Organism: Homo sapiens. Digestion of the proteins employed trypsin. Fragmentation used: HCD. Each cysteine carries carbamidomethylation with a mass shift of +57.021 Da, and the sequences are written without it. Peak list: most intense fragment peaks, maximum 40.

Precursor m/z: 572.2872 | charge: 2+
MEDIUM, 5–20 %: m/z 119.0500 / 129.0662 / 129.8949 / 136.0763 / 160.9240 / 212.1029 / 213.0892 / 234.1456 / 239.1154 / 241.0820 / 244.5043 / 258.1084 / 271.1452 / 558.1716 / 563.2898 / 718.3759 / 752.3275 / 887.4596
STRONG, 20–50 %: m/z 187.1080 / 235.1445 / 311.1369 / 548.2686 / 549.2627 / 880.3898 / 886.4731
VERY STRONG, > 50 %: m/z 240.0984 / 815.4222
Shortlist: {"Q(deam)QAPGLGQESK": "70%", "QQ(deam)APGLGQESK": "30%"}
Interpreted peaks for the first candidate:
- y2, 234.1456
- y5, 548.2686
- y7, 718.3759
- y8, 815.4222
- y9, 886.4731
- b2, 258.1084
- b2-H2O, 240.0984
- b2-NH3, 241.0820
- b3-H2O, 311.1369
- parent-H2O^2+, 563.2898